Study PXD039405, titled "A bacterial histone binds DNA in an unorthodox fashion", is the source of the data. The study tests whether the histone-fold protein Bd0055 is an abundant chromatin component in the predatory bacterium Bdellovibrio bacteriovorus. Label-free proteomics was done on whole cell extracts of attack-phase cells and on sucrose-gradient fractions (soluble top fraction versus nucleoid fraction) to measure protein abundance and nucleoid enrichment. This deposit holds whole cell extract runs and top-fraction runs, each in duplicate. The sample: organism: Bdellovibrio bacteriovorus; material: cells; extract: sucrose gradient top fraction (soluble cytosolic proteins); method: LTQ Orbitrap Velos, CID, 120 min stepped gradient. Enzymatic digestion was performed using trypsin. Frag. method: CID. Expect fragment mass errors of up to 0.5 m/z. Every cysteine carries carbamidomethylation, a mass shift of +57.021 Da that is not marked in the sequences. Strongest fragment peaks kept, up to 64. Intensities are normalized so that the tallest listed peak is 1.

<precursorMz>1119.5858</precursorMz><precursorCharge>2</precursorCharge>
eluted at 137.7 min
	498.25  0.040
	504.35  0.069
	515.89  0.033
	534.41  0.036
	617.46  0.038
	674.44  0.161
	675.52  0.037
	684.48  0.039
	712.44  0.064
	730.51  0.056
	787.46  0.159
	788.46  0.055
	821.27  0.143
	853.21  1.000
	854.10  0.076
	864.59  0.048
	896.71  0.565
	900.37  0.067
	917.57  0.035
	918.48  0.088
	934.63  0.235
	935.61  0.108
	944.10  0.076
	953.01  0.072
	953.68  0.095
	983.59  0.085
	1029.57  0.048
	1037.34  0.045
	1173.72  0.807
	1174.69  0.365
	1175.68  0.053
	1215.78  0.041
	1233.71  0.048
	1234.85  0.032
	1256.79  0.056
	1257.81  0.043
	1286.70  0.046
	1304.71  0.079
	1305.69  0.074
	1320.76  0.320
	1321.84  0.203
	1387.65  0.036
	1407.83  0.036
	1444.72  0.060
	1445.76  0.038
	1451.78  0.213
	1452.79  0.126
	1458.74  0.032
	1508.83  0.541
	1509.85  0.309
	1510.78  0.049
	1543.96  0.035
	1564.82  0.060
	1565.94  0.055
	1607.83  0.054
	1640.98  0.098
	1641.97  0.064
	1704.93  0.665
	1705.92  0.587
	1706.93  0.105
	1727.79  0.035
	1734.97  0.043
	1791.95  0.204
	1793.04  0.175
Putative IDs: {"FSVLSPVGMM(ox)PAAFLGLDLEK": 0.99}
Elemental formula: C103H164N22O29S2 | Calculated monoisotopic mass: 2237.1476 Da | Mass error: +4.2 ppm | Intensity explained: 82% | Cleavages seen: 12 of 20 | Observed mass: 2237.157 Da | Stretches of unproven order: F1-V3, G8-M9, P11-A12, F14-L15, D18-K21
Peaks accounted for:
mz,ion
504.35,y4
534.41,b5
617.46,y5
674.44,y6
675.52,y6+i
712.44,b7-H2O
730.51,b7
787.46,b8 or y7
853.21,y16^2
896.71,y17^2
917.57,y8-NH3
918.48,b9
934.63,y8
935.61,y8+i
944.10,y18-H2O^2
953.01,y18^2
1173.72,y11
1174.69,y11+i
1215.78,b12-H2O
1233.71,b12
1234.85,b12+i
1286.70,b13-H2O
1304.71,b13
1305.69,b13+i
1320.76,y12
1321.84,y12+i
1451.78,y13 or b14
1508.83,y14
1509.85,y14+i
1564.82,b15
1565.94,b15+i
1607.83,y15
1704.93,y16
1705.92,y16+i
1734.97,b17
1791.95,y17
1793.04,y17+i